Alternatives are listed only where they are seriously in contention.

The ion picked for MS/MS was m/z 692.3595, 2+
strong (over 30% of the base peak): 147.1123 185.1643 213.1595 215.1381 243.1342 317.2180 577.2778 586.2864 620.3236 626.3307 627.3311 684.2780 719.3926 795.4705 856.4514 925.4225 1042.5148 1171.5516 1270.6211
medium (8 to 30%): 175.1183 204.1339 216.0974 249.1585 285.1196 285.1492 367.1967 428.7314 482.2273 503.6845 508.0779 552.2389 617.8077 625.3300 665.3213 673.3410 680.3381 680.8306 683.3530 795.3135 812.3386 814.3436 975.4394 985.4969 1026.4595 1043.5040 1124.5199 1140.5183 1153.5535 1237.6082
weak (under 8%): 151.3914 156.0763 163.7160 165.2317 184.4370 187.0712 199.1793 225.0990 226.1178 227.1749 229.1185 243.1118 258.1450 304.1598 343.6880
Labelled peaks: 147.11 -> y1+ +K; 317.22 -> y3+ +GL; 620.32 -> y6+ +TSD; 719.39 -> y7+ +V; 856.45 -> y8+ +H; 428.73 -> y8++; 985.50 -> y9+ +E; 1042.51 -> y10+ +G; 1171.55 -> y11+ +E; 586.29 -> y11++; 1270.62 -> y12+ +V; 213.16 -> b2+ +LV; 665.32 -> b6+; 1124.52 -> b11+; 1237.61 -> b12+ +L; 1153.55 -> y11-H2O+; 577.28 -> y11-H2O++; 185.16 -> a2+; 683.35 -> parent-H2O++; 187.07 -> int EG; 229.12 -> int VE
Proposed sequence: LVEGEHVTSDGLK, secure
Elemental formula: C59H98N16O22; Monoisotopic mass: 1382.7042 Da; Mass error: +0.2 ppm; Explained intensity: 55%; Cleavages seen: 10 of 12; Species: Homo sapiens; Neutral mass: 1382.704 Da

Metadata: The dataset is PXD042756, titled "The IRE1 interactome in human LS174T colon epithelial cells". The material is from Homo sapiens. Sample details: strain: LS174T; material: colon epithelial cell line. Proteins were digested with trypsin. MS/MS acquired on Q Exactive. Peaks come from MaxQuant's processed lists, in which most multiply charged fragments are given as 1+.